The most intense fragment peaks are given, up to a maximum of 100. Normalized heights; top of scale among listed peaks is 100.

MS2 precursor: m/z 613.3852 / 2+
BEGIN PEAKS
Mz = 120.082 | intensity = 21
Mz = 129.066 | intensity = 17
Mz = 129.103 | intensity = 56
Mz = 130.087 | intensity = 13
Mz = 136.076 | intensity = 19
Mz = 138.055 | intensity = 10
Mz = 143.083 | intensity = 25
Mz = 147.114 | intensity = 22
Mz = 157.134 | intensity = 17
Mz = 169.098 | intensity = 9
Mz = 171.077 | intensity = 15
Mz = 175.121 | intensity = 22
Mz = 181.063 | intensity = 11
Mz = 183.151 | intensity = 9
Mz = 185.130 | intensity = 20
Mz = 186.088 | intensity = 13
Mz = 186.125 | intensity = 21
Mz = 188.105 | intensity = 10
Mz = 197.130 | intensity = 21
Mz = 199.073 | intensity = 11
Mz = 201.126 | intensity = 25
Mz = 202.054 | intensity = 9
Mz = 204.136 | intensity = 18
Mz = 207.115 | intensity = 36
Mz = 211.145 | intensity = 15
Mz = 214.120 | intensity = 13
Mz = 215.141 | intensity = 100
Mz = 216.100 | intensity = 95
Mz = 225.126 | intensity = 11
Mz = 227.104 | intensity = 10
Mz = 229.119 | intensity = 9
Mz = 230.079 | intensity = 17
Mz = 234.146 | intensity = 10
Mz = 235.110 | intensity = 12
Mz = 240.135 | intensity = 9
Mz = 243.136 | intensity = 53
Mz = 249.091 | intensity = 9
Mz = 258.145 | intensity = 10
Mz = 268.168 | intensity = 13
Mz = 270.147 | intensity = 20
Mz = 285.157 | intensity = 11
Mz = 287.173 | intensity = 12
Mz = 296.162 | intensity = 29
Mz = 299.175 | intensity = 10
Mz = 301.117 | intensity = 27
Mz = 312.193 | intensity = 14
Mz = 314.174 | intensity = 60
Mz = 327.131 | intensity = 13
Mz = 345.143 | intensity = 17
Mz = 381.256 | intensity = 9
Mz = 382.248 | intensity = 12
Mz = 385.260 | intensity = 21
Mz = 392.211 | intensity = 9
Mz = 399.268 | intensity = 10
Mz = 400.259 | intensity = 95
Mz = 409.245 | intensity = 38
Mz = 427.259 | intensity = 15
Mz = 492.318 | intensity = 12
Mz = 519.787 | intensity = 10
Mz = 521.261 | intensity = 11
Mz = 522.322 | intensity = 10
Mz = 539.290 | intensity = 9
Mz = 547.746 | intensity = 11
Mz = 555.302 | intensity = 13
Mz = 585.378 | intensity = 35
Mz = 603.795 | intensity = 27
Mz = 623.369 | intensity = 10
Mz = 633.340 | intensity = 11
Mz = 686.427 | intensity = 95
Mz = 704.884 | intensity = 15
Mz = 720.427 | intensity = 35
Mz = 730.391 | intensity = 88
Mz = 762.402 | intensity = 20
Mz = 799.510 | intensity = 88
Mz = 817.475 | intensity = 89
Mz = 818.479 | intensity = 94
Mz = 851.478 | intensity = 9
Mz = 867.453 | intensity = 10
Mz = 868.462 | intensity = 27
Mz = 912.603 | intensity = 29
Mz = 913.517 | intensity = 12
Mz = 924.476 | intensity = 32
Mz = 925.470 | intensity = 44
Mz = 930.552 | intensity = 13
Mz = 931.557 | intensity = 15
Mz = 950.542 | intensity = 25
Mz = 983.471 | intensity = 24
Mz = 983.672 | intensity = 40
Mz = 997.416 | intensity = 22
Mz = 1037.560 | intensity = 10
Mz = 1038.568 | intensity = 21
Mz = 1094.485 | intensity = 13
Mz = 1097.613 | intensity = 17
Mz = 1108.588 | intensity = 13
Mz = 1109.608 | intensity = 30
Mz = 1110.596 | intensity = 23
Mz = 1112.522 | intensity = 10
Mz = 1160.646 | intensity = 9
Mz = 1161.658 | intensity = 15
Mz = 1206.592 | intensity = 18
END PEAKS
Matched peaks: y_1 +K at 147.114; y_2 +G at 204.136; y_4 +PV at 400.259; y_6 +GK at 585.378; y_7 +T at 686.427; y_8 +L at 799.510; y_9 +L at 912.603; y_10²⁺ +A at 492.318; b_2 +EI at 243.136; b_3 +A at 314.174; b_4 +L at 427.259; y_1-H2O at 129.103; y_1-NH3 at 130.087; y_2-H2O at 186.125; y_4-H2O at 382.248; b_2-H2O at 225.126; b_3-H2O at 296.162; b_4-H2O at 409.245; a_2 at 215.141; int TGK at 287.173
Best hit: EIALLTGKPVGK, probability 99%
Elemental formula: C56H100N14O16; Calculated monoisotopic mass: 1224.7442 Da; Mass error: +9.5 ppm; Matched intensity: 34%; Backbone bonds with an ion: 8 of 11; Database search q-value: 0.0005; Measured neutral mass: 1224.756 Da
Probably co-isolated: AASDIAM[+15.9949]TELPPTHPIR (3+, m/z 612.65): b_2 at 143.083; y_1 at 175.121; b_4 at 345.143; y_3 at 385.260; y_4 at 522.322; y_5 at 623.369; y_7 at 817.475; y_10 at 1160.646

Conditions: Enzymatic digestion was performed using trypsin. How were the spectra acquired? On Orbitrap Fusion Lumos, using HCD.